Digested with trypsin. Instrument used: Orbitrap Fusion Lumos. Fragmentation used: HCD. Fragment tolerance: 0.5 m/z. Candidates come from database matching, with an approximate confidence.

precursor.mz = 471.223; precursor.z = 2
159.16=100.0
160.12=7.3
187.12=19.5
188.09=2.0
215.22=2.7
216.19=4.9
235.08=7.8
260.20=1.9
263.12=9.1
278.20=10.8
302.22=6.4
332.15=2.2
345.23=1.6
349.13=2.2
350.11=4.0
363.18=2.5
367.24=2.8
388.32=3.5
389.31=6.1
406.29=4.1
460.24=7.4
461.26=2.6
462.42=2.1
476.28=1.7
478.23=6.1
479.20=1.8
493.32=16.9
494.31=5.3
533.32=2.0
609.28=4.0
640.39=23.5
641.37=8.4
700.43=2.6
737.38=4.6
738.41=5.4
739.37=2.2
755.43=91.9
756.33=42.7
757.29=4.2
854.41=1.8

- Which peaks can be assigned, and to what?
  278.20 is y_2 +MK, 406.29 is y_3 +Q, 493.32 is y_4 +S, 640.39 is y_5 +F, 755.43 is y_6 +D, 187.12 is b_2 +SV, 302.22 is b_3 +D, 260.20 is y_2-H2O, 388.32 is y_3-H2O, 389.31 is y_3-NH3, 476.28 is y_4-NH3, 737.38 is y_6-H2O, 738.41 is y_6-NH3, 159.16 is a_2, 494.31 is y_4 iso1, 641.37 is y_5 iso1, 739.37 is y_6-NH3 iso1, 756.33 is y_6 iso1

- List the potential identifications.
  1. SVDFSQMK (prob. 0.99)

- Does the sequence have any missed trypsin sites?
  No missed sites.

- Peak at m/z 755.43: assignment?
  For m/z 755.43, the assignment is y_6: the last 6 residues (DFSQMK), charge 1+.